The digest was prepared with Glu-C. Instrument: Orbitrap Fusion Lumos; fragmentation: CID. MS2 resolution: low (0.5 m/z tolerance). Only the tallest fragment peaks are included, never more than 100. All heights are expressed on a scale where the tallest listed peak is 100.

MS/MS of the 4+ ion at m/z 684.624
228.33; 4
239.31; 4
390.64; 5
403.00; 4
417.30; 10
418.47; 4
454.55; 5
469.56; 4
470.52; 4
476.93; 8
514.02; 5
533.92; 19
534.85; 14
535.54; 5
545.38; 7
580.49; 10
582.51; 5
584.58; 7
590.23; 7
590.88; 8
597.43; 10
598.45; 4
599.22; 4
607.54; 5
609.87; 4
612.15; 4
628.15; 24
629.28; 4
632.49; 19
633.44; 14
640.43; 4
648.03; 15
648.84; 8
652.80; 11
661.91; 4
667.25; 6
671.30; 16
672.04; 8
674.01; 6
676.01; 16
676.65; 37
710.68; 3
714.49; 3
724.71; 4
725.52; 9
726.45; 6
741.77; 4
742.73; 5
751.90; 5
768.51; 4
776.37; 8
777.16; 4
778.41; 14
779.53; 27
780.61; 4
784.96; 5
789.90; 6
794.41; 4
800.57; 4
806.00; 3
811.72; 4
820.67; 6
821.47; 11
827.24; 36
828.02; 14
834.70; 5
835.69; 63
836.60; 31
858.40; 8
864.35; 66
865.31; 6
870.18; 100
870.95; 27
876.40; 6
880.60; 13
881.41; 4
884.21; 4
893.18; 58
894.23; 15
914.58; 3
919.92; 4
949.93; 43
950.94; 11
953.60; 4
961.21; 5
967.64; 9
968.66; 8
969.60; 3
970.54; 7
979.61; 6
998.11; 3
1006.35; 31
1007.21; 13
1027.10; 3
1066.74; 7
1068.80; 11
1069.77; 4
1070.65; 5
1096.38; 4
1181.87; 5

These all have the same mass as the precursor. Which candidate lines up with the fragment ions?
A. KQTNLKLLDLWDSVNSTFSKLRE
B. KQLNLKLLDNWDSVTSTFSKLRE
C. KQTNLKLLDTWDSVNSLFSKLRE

B: KQLNLKLLDNWDSVTSTFSKLRE. Compare the matched b and y ions: 20 for A, 34 for B and 16 for C.

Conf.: 0.99
Peak labels: y3 at 417.30 | y3 isotope at 418.47 | b9++ at 533.92 | y4 at 545.38 | b5-NH3 at 580.49 | b5 at 597.43 | b5 isotope at 598.45 | y11++ at 628.15 | y5 at 632.49 | y17+++ at 671.30 | y12-H2O++ at 676.65 | b6 at 725.52 | b6 isotope at 726.45 | y13++ at 778.41 | y6 at 779.53 | y6 isotope at 780.61 | b7-H2O at 820.67 | y21+++ at 827.24 | y14++ at 835.69 | y22+++ at 870.18 | y7 at 880.60 | y7 isotope at 881.41 | y15++ at 893.18 | y16++ at 949.93 | y8 at 967.64 | y17++ at 1006.35 | b9 at 1066.74 | y9 at 1068.80 | y9 isotope at 1069.77